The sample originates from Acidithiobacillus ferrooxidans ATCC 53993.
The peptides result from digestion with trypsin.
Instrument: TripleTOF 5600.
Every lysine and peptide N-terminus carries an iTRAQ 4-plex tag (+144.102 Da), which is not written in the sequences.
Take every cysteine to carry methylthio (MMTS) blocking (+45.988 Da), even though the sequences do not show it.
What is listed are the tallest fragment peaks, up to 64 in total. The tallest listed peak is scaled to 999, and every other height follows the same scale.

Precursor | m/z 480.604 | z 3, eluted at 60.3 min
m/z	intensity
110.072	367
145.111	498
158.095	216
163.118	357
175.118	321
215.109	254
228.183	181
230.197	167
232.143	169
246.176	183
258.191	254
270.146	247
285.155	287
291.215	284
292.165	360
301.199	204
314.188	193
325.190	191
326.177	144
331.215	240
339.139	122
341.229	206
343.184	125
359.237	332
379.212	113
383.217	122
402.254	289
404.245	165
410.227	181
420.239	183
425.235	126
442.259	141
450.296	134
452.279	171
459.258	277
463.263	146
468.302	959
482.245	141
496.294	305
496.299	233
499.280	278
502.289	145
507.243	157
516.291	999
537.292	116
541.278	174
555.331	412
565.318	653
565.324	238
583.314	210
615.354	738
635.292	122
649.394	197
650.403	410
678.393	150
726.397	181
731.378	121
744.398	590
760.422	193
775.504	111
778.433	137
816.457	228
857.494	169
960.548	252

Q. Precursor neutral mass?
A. The expression (m/z − 1.00728) × 3 evaluates to 1438.790 Da.

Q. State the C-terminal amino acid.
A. Arginine (R)

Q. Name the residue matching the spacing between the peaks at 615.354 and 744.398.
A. The spacing of 129.044 matches glutamate (E), whose residue mass is 129.043.

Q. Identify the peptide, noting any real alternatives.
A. LTHSLEVGQVGR - 99%

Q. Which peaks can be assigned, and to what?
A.
- 110.072: H immonium
- 158.095: y1-NH3
- 175.118: y1
- 230.197: a1
- 232.143: y2
- 258.191: b1
- 285.155: int. VGQ
- 292.165: b4^2
- 314.188: y3-NH3
- 331.215: y3
- 341.229: b2-H2O
- 359.237: b2
- 420.239: y8-H2O^2
- 459.258: y4
- 468.302: a3
- 496.299: b3
- 516.291: y5
- 565.324: b4-H2O
- 615.354: y6
- 678.393: b5-H2O
- 726.397: y7-H2O
- 744.398: y7
- 857.494: y8

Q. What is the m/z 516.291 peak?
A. m/z 516.291 = y5; the last 5 residues (GQVGR), charge 1+.

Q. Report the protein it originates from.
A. Deoxyguanosinetriphosphate triphosphohydrolase-like protein (DN052_03990, A0A2W1K6Y7), residues 74 to 85 (not unique: other genes encoding it, 1).